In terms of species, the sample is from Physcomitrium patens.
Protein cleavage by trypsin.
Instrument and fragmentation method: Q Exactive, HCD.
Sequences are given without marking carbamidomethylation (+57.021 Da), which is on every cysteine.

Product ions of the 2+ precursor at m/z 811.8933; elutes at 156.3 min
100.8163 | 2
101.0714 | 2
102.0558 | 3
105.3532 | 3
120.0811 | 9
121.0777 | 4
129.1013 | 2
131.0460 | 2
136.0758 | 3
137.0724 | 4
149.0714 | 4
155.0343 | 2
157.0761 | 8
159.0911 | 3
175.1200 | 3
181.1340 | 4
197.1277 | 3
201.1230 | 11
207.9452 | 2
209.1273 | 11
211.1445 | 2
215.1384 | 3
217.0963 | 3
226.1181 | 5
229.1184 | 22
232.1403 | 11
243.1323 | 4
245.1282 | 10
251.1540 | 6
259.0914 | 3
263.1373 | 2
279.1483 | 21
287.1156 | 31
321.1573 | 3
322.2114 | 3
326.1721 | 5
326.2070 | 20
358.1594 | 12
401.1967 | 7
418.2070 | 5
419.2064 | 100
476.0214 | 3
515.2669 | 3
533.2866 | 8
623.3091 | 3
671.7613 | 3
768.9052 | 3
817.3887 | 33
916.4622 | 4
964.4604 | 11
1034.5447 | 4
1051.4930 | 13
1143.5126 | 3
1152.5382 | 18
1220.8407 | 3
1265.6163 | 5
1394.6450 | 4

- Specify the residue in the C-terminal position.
  R, arginine.

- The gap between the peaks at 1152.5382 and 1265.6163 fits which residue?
  They sit 113.0781 apart, and that matches leucine or isoleucine (L/I) (residue mass 113.0841).

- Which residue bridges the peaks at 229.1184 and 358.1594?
  Between the peaks lies a gap of 129.0410, matching glutamate (E), for which the residue mass is 129.0426.

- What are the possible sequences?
  VEELTSFPEMLDGR (very high)

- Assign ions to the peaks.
  * 817.3887 = y(7)
* 229.1184 = b(2)
* 1152.5382 = y(10)
* 1051.4930 = y(9)
* 358.1594 = b(3)
* 201.1230 = a(2)
* 964.4604 = y(8)
* 232.1403 = y(2)
* 120.0811 = F immonium
* 1265.6163 = y(11)
* 1394.6450 = y(12)
* 102.0558 = E immonium
* 175.1200 = y(1)

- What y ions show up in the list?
  y1, y2, y7, y8, y9, y10, y11 and y12.

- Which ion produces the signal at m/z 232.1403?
  That's y(2) at m/z 232.1403, in other words the last 2 residues (GR), charge 1+.